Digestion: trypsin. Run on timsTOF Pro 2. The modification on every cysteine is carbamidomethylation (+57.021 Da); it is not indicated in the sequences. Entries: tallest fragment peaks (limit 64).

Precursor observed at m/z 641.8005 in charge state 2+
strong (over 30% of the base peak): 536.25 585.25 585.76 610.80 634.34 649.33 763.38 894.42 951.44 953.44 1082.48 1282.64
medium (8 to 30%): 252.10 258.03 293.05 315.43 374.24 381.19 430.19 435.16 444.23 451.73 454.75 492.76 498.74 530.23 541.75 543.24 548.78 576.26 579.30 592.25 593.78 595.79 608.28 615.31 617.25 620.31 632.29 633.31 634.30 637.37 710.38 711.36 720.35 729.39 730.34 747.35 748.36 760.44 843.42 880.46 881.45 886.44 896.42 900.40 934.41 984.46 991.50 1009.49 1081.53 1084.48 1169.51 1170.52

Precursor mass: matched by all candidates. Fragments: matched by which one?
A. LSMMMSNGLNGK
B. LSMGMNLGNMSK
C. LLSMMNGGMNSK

Best fit: B
Matched b and y ions stand at 5 for A, 8 for B and 4 for C.

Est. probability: 99%
Assigned peaks: 536.25 y5, 576.26 y11-H2O²⁺, 649.33 y6, 747.35 b7, 763.38 y7, 894.42 y8, 900.40 b9-H2O, 934.41 y9-NH3, 951.44 y9, 1082.48 y10, 1169.51 y11, 1170.52 y11 iso1